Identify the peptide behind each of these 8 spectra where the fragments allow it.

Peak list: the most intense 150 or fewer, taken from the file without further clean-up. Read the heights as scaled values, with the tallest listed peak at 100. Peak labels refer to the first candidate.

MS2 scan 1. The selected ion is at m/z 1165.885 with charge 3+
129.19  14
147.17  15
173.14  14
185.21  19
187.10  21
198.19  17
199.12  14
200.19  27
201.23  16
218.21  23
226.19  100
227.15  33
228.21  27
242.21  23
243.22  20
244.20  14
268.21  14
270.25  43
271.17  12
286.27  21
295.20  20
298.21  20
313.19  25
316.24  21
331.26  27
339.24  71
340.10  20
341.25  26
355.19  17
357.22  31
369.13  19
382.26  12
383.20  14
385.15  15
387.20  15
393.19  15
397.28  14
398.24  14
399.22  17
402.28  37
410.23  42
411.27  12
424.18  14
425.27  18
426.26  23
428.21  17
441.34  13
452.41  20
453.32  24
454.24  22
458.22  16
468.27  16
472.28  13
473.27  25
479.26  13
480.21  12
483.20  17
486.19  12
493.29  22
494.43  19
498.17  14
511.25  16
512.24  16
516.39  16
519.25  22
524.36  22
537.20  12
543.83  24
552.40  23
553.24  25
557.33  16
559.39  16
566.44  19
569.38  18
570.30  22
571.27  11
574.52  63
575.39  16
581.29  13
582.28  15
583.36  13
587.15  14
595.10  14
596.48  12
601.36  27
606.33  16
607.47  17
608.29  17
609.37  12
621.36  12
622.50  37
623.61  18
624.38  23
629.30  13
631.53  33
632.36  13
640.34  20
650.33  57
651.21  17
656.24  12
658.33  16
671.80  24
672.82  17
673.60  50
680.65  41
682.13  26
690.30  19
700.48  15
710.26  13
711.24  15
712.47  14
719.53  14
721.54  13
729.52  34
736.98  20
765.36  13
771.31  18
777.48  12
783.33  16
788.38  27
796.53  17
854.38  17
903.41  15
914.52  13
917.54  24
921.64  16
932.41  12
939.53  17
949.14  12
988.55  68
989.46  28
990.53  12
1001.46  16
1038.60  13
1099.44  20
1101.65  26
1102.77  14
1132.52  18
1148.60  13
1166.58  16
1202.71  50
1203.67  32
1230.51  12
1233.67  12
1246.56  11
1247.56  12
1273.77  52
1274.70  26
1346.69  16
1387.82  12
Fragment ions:
* 147.17 = y1 +K
* 218.21 = y2 +A
* 331.26 = y3 +L
* 402.28 = y4 +A
* 473.27 = y5 +A
* 574.52 = y6 +T
* 673.60 = y7 +V
* 917.54 = y9 +ED
* 988.55 = y10 +A
* 1101.65 = y11 +L
* 1202.71 = y12 +T
* 1273.77 = y13 +A
* 270.25 = b2 +RL
* 650.33 = b5 +S(+79.97)NV
* 200.19 = y2-H2O
* 557.33 = y6-NH3
* 339.24 = b3-H3PO4
* 453.32 = b4-H3PO4
* 552.40 = b5-H3PO4
* 519.25 = b10-H3PO4(2+)
* 1230.51 = b11-H2O
* 242.21 = a2
* 129.19 = a1 or y1-H2O
* 575.39 = y6 isotope
* 651.21 = b5 isotope
* 989.46 = y10 isotope
* 1102.77 = y11 isotope
* 1203.67 = y12 isotope
* 1274.70 = y13 isotope
Best hit: RLS(+79.97)NVSSSGS(+79.97)INLLES(+79.97)PQLATLAEDVTAALAK
Confidence in the match: 0.15
Alternatives: RLS(+79.97)NVSSS(+79.97)GSINLLES(+79.97)PQLATLAEDVTAALAK 0.05; RLS(+79.97)NVSS(+79.97)SGSINLLES(+79.97)PQLATLAEDVTAALAK 0.05; RLSNVSSS(+79.97)GS(+79.97)INLLES(+79.97)PQLATLAEDVTAALAK 0.05

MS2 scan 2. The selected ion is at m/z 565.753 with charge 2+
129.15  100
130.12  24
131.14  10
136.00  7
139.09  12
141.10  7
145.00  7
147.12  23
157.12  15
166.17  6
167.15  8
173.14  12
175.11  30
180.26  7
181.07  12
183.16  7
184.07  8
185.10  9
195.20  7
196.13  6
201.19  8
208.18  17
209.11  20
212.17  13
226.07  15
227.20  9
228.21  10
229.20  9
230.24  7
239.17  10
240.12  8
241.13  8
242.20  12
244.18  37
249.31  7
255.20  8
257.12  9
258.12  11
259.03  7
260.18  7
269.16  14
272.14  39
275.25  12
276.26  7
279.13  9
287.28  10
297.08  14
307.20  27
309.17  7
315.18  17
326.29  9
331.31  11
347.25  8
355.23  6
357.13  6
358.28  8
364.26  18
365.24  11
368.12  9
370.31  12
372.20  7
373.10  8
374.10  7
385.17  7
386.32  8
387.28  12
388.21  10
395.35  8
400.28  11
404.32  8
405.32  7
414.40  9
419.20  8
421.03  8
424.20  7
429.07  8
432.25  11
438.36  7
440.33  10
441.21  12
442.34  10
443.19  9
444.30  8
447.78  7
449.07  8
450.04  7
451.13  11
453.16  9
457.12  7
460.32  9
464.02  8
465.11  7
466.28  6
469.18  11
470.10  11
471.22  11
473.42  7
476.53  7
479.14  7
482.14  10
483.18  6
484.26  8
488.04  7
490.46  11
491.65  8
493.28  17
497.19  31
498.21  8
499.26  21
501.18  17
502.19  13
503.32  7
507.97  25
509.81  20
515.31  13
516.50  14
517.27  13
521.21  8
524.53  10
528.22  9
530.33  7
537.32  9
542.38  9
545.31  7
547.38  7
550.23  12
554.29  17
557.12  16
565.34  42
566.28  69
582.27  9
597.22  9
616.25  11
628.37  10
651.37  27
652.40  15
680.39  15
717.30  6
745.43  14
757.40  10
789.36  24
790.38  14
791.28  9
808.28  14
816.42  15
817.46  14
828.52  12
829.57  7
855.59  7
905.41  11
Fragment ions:
* 175.11 = y1 +R
* 272.14 = y2 +P
* 400.28 = y3 +Q
* 497.19 = y4 +P
* 554.29 = y5 +G
* 651.37 = y6 +P
* 905.41 = y8 +SS(+79.97)
* 226.07 = b2 +QP
* 157.12 = y1-H2O
* 255.20 = y2-NH3
* 208.18 = b2-H2O
* 209.11 = b2-NH3
* 479.14 = b5-H3PO4
* 616.25 = b6-H2O
* 498.21 = y4 isotope
* 652.40 = y6 isotope
Best hit: QPSS(+79.97)PGPQPR
Confidence in the match: 0.85
Alternatives: QPS(+79.97)SPGPQPR 0.15
Explained intensity: 15% | From protein: Alpha-1-syntrophin (Snta1, Q61234) | Protein positions: 192-201 | Organism: Mus musculus

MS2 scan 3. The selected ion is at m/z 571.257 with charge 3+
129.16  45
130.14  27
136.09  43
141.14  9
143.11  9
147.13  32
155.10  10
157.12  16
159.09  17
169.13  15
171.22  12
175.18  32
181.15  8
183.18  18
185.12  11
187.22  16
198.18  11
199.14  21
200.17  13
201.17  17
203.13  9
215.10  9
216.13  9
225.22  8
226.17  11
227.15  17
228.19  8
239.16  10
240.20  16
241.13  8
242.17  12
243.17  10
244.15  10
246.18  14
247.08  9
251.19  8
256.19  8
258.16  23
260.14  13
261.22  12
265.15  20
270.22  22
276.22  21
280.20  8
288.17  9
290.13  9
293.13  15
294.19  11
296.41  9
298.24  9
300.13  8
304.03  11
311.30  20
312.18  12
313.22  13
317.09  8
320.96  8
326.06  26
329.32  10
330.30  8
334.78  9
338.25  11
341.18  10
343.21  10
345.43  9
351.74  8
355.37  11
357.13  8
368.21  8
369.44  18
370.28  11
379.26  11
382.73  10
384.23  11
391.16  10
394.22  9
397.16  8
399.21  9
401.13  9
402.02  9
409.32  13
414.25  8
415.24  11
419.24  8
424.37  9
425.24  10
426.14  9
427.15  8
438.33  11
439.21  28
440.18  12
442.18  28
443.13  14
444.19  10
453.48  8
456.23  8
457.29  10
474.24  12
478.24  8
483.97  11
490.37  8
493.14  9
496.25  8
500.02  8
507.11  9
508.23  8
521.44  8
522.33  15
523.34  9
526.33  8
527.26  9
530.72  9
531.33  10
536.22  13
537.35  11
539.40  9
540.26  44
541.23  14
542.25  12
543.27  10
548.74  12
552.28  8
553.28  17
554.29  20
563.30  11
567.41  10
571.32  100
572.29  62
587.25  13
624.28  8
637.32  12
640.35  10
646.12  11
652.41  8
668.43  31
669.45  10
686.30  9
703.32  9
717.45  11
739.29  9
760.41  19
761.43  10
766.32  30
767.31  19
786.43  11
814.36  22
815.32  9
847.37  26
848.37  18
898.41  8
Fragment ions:
* 147.13 = y1 +K
* 276.22 = y2 +E
* 439.21 = y3 +Y
* 703.32 = y5 +YT
* 760.41 = y6 +G
* 847.37 = y7 +S
* 203.13 = b2 +TT
* 766.32 = b6
* 129.16 = y1-H2O
* 185.12 = b2-H2O
* 341.18 = b3-H2O
* 175.18 = a2
* 424.37 = y7(2+) or b7-H2O(2+)
* 540.26 = y4 or b4
* 637.32 = b5 or b11(2+)
* 668.43 = b6-H3PO4 or y11-H2O(2+)
* 136.09 = immonium Y
* 761.43 = y6 isotope
* 767.31 = b6 isotope
* 848.37 = y7 isotope
Best hit: TTRT(+79.97)PEVSGYTYEK
Confidence in the match: 0.40
Alternatives: T(+79.97)TRTPEVSGYTYEK 0.35; TT(+79.97)RTPEVSGYTYEK 0.25
From protein: Microtubule-associated protein 1B (Map1b, P14873) | Protein positions: 1959-1972 | Organism: Mus musculus

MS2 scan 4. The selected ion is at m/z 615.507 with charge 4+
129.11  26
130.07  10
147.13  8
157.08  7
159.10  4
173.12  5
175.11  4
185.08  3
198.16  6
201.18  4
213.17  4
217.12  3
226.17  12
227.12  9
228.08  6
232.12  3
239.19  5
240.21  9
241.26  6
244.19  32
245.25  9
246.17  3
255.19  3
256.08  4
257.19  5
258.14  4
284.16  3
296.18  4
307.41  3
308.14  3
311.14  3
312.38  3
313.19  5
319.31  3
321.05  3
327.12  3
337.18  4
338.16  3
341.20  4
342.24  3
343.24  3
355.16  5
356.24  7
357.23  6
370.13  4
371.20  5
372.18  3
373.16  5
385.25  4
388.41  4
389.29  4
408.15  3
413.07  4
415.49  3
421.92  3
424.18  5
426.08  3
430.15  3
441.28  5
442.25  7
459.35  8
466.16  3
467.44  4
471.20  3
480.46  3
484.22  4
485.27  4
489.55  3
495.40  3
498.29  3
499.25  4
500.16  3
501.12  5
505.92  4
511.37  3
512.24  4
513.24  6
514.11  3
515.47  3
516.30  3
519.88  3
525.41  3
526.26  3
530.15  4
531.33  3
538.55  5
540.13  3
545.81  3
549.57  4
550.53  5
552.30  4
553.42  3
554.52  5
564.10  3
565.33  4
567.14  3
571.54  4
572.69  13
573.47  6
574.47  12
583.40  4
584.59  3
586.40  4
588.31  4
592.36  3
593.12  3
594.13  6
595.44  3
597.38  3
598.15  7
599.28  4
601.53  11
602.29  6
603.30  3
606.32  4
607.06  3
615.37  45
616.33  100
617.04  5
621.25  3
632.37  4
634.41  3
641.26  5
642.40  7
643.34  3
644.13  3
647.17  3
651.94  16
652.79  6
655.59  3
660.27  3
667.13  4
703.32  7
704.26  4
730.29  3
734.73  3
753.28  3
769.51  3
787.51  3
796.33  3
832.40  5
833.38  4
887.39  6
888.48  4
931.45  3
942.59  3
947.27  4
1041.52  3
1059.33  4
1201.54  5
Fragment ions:
* 147.13 = y1 +K
* 244.19 = y2 +P
* 459.35 = y4 +SK
* 574.47 = y5 +D
* 703.32 = y6 +E
* 832.40 = y7 +E
* 257.19 = b2 +QK
* 226.17 = y2-H2O
* 651.94 = y12-H3PO4(2+)
* 239.19 = b2-H2O
* 240.21 = b2-NH3
* 512.24 = b5-H2O
* 513.24 = b5-NH3
* 1041.52 = b10-H2O
* 129.11 = y1-H2O or b2(2+)
* 572.69 = y10-H3PO4(2+) or b11-NH3(2+)
* 704.26 = y6 isotope
* 833.38 = y7 isotope
Best hit: QKSDAEEDGVTGS(+79.97)QDEEDSKPK
Confidence in the match: 0.95
Explained intensity: 21% | From protein: Calnexin (Canx, P35564) | Protein positions: 551-572 | Organism: Mus musculus

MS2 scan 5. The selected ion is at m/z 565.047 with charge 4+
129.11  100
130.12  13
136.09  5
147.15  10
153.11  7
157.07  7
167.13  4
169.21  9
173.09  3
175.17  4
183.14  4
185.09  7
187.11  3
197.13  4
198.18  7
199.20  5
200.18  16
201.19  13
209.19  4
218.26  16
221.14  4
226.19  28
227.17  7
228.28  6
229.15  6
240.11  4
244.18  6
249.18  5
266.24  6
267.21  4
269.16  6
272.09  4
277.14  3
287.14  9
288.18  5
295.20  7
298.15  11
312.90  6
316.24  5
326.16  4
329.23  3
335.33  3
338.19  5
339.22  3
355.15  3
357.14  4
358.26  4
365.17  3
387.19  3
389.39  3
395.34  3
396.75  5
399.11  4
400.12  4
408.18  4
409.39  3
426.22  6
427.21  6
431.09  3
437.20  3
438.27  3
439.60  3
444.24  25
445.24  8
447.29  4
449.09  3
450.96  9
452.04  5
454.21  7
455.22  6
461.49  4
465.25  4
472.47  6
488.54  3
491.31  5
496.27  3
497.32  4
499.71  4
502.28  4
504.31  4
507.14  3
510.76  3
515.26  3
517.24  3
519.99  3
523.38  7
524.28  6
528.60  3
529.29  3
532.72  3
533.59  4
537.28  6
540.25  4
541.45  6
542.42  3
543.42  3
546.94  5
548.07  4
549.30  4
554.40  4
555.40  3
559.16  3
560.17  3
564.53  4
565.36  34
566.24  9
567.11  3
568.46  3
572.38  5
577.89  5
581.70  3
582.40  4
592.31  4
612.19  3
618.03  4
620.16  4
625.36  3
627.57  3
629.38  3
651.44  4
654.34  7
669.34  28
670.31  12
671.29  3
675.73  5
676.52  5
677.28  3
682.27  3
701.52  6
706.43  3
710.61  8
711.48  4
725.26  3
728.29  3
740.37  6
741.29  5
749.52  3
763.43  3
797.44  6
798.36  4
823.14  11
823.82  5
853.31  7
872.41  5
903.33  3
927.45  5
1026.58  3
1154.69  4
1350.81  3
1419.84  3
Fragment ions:
* 147.15 = y1 +K
* 218.26 = y2 +A
* 444.24 = y4 +PE
* 572.38 = y5 +K
* 669.34 = y6 +P
* 797.44 = y7 +K
* 1154.69 = y10 +EEV
* 1350.81 = y12 +PV
* 450.96 = y12(3+)
* 200.18 = b2 +AK
* 287.14 = b3 +S
* 515.26 = b5 +PM
* 740.37 = b7 +PK
* 129.11 = y1-H2O
* 329.23 = y3-H2O
* 651.44 = y6-H2O
* 1419.84 = y13-H3PO4
* 710.61 = y13-H3PO4(2+)
* 823.14 = y15-H3PO4(2+)
* 445.24 = y4 isotope
* 670.31 = y6 isotope
* 798.36 = y7 isotope
Best hit: AKSPMPKS(+79.97)PVEEVKPKPEAK
Confidence in the match: 0.95
Explained intensity: 32% | From protein: Neurofilament medium polypeptide (Nefm, P08553) | Protein positions: 603-622 | Organism: Mus musculus

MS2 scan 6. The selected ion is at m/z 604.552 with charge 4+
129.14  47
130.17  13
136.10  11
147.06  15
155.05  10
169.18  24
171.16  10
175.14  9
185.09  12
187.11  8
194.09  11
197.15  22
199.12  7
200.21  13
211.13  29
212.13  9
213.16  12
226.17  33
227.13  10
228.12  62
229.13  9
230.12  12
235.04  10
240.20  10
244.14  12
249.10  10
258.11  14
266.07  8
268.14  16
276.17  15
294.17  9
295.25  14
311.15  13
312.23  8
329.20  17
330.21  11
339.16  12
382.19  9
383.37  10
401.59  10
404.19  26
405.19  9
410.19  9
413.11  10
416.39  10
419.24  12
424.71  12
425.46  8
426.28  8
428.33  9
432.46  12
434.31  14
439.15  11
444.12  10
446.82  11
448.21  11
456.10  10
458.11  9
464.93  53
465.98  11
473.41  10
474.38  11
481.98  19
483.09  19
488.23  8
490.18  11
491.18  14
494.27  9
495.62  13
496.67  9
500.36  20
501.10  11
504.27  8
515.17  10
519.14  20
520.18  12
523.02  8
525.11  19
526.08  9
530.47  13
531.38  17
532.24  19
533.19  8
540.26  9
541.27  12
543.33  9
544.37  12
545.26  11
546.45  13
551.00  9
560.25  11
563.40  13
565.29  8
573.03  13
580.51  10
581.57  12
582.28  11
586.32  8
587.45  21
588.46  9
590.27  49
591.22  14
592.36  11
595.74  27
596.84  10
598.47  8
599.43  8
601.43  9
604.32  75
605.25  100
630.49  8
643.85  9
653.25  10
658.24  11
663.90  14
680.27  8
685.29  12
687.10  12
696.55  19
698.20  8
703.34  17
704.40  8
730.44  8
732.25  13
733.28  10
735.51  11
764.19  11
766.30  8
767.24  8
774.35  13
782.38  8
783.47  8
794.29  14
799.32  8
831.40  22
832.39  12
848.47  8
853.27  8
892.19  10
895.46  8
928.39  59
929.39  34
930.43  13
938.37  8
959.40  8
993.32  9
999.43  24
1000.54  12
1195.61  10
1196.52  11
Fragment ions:
* 147.06 = y1 +K
* 276.17 = y2 +E
* 404.19 = y3 +K
* 519.14 = y4 +D
* 590.27 = y5 +A
* 703.34 = y6 +I
* 774.35 = y7 +A
* 831.40 = y8 +G
* 928.39 = y9 +P
* 464.93 = y9(2+)
* 999.43 = y10 +A
* 500.36 = y10(2+)
* 1195.61 = y12 +PV
* 598.47 = y12(2+)
* 696.55 = y19(3+)
* 228.12 = b2 +VQ
* 329.20 = b3 +T
* 426.28 = b4 +P
* 129.14 = y1-H2O
* 258.11 = y2-H2O
* 685.29 = y6-H2O
* 311.15 = b3-H2O
* 938.37 = b8-NH3
* 405.19 = y3 isotope
* 591.22 = y5 isotope
* 704.40 = y6 isotope
* 832.39 = y8 isotope
* 929.39 = y9 isotope
* 1000.54 = y10 isotope
Best hit: VQTPQS(+79.97)PHQHPVAPGAIADKEK
Confidence in the match: 0.90
Alternatives: VQT(+79.97)PQSPHQHPVAPGAIADKEK 0.10
Explained intensity: 29% | From protein: IQ motif and SEC7 domain-containing protein 3 (Iqsec3, Q3TES0) | Protein positions: 127-148 | Organism: Mus musculus

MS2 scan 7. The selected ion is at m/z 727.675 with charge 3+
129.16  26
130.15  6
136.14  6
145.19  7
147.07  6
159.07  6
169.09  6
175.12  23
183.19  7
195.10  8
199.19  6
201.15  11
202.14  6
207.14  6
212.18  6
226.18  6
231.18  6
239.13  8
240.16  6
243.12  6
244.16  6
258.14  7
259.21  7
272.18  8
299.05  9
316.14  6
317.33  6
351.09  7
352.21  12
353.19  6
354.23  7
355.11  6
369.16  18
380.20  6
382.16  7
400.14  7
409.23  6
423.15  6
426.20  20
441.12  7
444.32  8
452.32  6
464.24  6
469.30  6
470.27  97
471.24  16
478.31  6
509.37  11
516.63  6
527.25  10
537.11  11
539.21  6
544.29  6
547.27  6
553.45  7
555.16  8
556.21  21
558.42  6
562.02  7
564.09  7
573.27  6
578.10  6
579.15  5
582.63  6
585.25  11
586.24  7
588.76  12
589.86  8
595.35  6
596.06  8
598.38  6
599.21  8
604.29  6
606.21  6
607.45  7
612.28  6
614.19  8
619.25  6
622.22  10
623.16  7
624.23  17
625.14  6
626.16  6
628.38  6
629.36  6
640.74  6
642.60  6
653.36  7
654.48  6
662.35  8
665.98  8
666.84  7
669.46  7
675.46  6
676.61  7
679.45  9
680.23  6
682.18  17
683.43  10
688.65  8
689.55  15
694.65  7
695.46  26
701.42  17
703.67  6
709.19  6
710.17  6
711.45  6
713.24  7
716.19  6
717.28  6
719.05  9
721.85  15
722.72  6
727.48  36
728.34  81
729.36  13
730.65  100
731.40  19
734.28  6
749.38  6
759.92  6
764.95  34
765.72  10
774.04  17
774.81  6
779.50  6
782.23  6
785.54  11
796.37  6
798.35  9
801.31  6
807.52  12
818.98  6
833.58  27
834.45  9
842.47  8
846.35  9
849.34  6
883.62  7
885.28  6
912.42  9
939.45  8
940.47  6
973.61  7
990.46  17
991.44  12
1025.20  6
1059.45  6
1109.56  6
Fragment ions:
* 175.12 = y1 +R
* 272.18 = y2 +P
* 369.16 = y3 +P
* 470.27 = y4 +T
* 585.25 = y5 +D
* 785.54 = y7 +SI
* 939.45 = y9 +GP
* 1109.56 = y11 +GL
* 682.18 = y13(2+) +PR
* 730.65 = y14(2+) +P
* 588.76 = y16(3+) +HS(+79.97)
* 990.46 = y18(2+) +DT
* 555.16 = b6
* 764.95 = y15-H3PO4(2+)
* 833.58 = y16-H3PO4(2+)
* 299.05 = b4-H2O
* 624.23 = b7-H3PO4
* 807.52 = b17-H3PO4(2+)
* 556.21 = b11-H2O(2+) or y16-H3PO4(3+)
* 471.24 = y4 isotope
* 625.14 = b7-H3PO4 isotope
* 940.47 = y9 isotope
Best hit: SGGDTHS(+79.97)PPRGLGPSIDTPPR
Confidence in the match: 0.85
Alternatives: SGGDT(+79.97)HSPPRGLGPSIDTPPR 0.10
Explained intensity: 31% | From protein: SLIT-ROBO Rho GTPase-activating protein 3 (Srgap3, Q812A2) | Protein positions: 868-888 | Organism: Mus musculus

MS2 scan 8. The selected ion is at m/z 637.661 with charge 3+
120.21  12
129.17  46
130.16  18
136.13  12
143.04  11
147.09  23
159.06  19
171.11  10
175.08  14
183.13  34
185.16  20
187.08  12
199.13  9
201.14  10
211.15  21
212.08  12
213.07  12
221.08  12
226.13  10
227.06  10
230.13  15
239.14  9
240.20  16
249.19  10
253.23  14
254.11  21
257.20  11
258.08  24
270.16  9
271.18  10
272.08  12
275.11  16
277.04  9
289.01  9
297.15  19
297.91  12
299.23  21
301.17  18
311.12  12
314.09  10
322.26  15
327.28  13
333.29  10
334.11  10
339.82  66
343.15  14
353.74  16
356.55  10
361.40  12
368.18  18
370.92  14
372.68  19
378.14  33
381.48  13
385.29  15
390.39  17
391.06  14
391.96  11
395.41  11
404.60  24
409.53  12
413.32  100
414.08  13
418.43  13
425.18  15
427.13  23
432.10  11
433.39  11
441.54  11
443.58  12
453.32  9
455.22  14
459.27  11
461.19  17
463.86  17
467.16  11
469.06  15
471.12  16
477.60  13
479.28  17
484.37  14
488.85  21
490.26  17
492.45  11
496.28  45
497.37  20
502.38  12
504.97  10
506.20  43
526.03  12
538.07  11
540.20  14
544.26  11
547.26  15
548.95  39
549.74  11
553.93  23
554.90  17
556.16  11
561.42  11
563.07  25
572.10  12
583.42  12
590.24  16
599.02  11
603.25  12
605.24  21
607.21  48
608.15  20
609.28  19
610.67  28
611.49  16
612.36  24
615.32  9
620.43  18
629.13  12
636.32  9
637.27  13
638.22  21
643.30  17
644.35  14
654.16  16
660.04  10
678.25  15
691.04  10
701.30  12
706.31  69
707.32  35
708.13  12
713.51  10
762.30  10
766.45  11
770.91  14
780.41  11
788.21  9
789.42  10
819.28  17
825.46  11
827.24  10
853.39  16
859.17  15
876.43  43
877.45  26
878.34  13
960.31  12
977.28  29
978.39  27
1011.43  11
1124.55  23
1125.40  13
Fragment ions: nothing assigned
Best hit: not identified

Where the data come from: This sample is of Mus musculus origin. The instrument in this experiment was Orbitrap Fusion Lumos. Low-resolution MS/MS; allow 0.5 m/z on fragment masses.